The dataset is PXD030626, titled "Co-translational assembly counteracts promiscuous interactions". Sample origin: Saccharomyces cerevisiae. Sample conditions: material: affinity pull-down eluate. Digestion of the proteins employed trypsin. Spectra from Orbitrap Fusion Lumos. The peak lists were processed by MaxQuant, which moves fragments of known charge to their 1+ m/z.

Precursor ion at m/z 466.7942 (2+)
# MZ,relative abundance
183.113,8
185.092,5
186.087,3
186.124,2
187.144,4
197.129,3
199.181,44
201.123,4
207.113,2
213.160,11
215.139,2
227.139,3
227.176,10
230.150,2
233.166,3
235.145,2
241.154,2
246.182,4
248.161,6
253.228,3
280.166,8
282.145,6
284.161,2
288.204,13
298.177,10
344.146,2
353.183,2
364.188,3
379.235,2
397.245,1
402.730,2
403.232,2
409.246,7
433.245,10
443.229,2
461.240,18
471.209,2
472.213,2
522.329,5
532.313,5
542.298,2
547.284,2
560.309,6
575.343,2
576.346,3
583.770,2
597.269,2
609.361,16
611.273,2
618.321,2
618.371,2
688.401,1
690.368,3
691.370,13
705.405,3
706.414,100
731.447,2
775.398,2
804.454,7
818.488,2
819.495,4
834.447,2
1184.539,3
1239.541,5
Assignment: ILPSLYVK [99%]
Modified residues: none
Molecular formula: C46H77N9O11
Calculated monoisotopic mass: 931.5743 Da
Mass error: -0.4 ppm
Explained intensity: 62%
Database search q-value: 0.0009
Protein's organism: Saccharomyces cerevisiae
Order not shown by the fragments: V7-K8
Marked peaks:
mz,ion
246.182,y2
409.246,y3
522.329,y4
609.361,y5
706.414,y6
819.495,y7
227.176,b2
688.401,y6-18
199.181,a2
183.113,int(SL-18)
185.092,int(PS)
201.123,int(SL)
280.166,int(LPS-18)
298.177,int(LPS)
364.188,int(SLY)
461.240,int(PSLY)
560.309,int(PSLYV)